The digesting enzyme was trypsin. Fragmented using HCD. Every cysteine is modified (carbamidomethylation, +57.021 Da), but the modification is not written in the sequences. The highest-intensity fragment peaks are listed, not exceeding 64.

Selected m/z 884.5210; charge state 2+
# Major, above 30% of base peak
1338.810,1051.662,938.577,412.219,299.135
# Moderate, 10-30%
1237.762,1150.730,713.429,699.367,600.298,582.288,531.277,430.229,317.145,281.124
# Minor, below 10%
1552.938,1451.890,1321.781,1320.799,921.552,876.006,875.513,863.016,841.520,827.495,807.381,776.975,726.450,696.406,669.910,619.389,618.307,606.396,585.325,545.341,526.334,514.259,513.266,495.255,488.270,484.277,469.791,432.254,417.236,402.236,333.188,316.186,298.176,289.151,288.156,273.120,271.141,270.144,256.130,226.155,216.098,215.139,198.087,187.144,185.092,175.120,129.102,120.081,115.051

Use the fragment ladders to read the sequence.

The neutral mass of the precursor (m/z 884.5210, 2+) is 1767.027 Da.

Starting from water plus a proton (19.018), the y series reads from the C-terminus:
y1 175.120: +156.102 = R
y3 333.188: +158.068 = a gap consistent with A + S, or G + T
y4 432.254: +99.066 = V
y5 545.341: +113.087 = L/I
y7 713.429: +168.088 = a gap consistent with A + P
y8 841.520: +128.091 = K
y9 938.577: +97.057 = P
y10 1051.662: +113.085 = L/I
y11 1150.730: +99.068 = V
y12 1237.762: +87.032 = S
y13 1338.810: +101.048 = T
y14 1451.890: +113.080 = L/I
y15 1552.938: +101.048 = T
Last y ion to MH+: 215.10 = a gap consistent with N + T, or Q + S

b fragments, read from the N-terminus, starting with one proton (1.007):
b ion 115.051: +114.044 = tentatively N, or G + G
b ion 216.098: +101.047 = T
b ion 317.145: +101.047 = T
b ion 430.229: +113.084 = L/I
b ion 531.277: +101.048 = T
b ion 618.307: +87.030 = S

What the steps support is <gap 114.044>TTLTSVLPK<gap 168.088>LV<gap 158.068>R; they leave the rest open. Each L may be isoleucine.

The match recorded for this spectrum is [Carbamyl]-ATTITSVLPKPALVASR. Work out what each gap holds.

[Carbamyl]-A weighs 114.043, for the gap of 114.044.
PA weighs 168.090, for the gap of 168.088.
AS weighs 158.069, for the gap of 158.068.
Peptide mass: 1767.025 Da (calculated).

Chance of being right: 99%
Fragment matches:
  115.051 b1
  175.120 y1
  187.144 internal TI-CO
  198.087 b2-H2O
  215.139 internal TI
  216.098 b2
  226.155 internal PK
  270.144 internal TSV-H2O
  288.156 internal TSV
  289.151 a3
  298.176 internal TTI-H2O
  299.135 b3-H2O
  316.186 internal TTI
  317.145 b3
  333.188 y3
  402.236 a4
  412.219 b4-H2O
  417.236 internal TTIT
  430.229 b4
  432.254 y4
  469.791 y9^2
  513.266 b5-H2O
  526.334 y10^2
  531.277 b5
  545.341 y5
  600.298 b6-H2O
  606.396 internal PKPALV
  618.307 b6
  619.389 y12^2
  669.910 y13^2
  696.406 y7-NH3
  699.367 b7-H2O
  713.429 y7
  726.450 y14^2
  776.975 y15^2
  827.495 y16^2
  841.520 y8
  875.513 precursor-H2O^2
  876.006 precursor-NH3^2
  921.552 y9-NH3
  938.577 y9
  1051.662 y10
  1150.730 y11
  1237.762 y12
  1320.799 y13-H2O
  1321.781 y13-NH3
  1338.810 y13
  1451.890 y14
  1552.938 y15